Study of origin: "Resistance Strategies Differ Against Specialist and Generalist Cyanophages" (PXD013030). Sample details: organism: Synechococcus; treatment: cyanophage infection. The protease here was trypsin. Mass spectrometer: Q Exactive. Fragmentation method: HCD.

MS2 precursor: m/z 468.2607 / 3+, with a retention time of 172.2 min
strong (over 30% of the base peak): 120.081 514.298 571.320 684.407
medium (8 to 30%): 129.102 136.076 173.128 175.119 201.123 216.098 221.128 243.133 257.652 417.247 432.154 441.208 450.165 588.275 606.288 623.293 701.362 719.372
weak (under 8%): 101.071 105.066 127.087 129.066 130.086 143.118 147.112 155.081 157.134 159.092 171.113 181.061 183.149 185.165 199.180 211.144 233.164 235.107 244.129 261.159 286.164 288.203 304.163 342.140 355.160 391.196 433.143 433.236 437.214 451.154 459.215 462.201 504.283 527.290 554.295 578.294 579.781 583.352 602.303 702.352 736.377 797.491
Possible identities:
- SQSGVFLIGPLER | 0.99
Theoretical neutral mass: 1401.7616 Da
Share of listed intensity explained: 70%
Cleavages seen: 9 of 12
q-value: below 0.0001
Measured neutral mass: 1401.760 Da
Peaks accounted for:
- immonium Q, 101.071
- immonium F, 120.081
- GP-CO internal, 127.087
- IG-CO internal, 143.118
- GP internal, 155.081
- IG internal, 171.113
- y1, 175.119
- PL-CO internal, 183.149
- PL internal, 211.144
- b2, 216.098
- FL-CO internal, 233.164
- LE internal, 243.133
- SGV internal, 244.129
- y4 2+, 257.652
- FL internal, 261.159
- y5 2+, 286.164
- y2, 304.163
- b4-H2O, 342.140
- SGVF internal, 391.196
- y3, 417.247
- b5-H2O, 441.208
- b5, 459.215
- y4, 514.298
- y5-NH3, 554.295
- y5, 571.320
- a6, 578.294
- b6-H2O, 588.275
- b6, 606.288
- y6, 684.407
- b7-H2O, 701.362
- b7-NH3, 702.352
- b7, 719.372
- y7, 797.491